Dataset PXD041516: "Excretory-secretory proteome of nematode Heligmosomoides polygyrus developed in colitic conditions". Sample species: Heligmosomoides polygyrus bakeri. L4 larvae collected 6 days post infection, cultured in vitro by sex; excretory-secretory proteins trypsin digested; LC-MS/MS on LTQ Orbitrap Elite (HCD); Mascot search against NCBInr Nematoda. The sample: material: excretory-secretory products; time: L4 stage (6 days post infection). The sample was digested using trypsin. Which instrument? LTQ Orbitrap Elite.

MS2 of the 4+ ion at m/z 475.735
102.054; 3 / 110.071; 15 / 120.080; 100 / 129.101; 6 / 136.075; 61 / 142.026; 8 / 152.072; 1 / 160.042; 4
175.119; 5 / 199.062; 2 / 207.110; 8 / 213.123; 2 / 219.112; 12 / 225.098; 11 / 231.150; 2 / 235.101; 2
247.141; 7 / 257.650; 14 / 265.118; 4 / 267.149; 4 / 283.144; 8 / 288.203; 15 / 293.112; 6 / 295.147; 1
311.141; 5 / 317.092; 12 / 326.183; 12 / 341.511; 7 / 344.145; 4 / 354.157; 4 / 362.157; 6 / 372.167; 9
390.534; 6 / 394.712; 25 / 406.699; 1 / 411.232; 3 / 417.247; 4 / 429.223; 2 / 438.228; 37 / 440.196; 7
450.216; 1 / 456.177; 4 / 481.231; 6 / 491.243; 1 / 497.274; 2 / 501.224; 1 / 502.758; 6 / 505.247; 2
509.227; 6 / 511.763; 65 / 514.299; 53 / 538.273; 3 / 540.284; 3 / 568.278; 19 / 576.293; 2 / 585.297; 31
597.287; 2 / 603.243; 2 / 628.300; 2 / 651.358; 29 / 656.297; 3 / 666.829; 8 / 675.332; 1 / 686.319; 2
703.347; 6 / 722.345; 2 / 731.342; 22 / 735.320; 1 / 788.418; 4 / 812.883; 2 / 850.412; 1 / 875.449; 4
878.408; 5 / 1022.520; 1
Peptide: KFYEYFFSHHPELR
Match confidence: high, 99%
Modified residues: none
Theoretical neutral mass: 1898.9104 Da
Intensity explained: 86%
Source protein: GLOBIN domain-containing protein (HPBE_LOCUS7986, A0A183FL83)
Position in protein: 21-34
Measured neutral mass: 1898.911 Da
Residues whose order the peaks leave open: K1-F2, Y3-E4
Peaks accounted for: y(1) (175.119); y(2) (288.203); y(3) (417.247); y(4) (514.299); y(4)(2+) (257.650); y(5) (651.358); y(5)(2+) (326.183); y(6) (788.418); y(6)(2+) (394.712); y(7) (875.449); y(7)(2+) (438.228); y(8) (1022.520); y(8)(2+) (511.763); y(8)(3+) (341.511); y(9)(2+) (585.297); y(9)(3+) (390.534); y(10)(2+) (666.829); y(12)(2+) (812.883); b(4) (568.278); b(5) (731.342); b(6) (878.408); y(4)-NH3 (497.274); y(7)-H2O(2+) (429.223); y(8)-H2O(2+) (502.758); y(9)-H2O(2+) (576.293); y(11)-H2O(2+) (722.345); a(4) (540.284); a(5) (703.347); a(6) (850.412); int. SH (225.098); int. YE-CO (265.118); int. FF-CO (267.149); int. FY-CO (283.144); int. YE (293.112); int. FF (295.147); int. FY (311.141); int. SHH-H2O (344.145); int. FSH-H2O (354.157); int. SHH (362.157); int. FSH (372.167); int. YEY (456.177); int. HHPE (501.224); int. FSHH (509.227); int. FYEY (603.243); Imm-E (102.054); Imm-H (110.071); Imm-F (120.080); Imm-Y (136.075)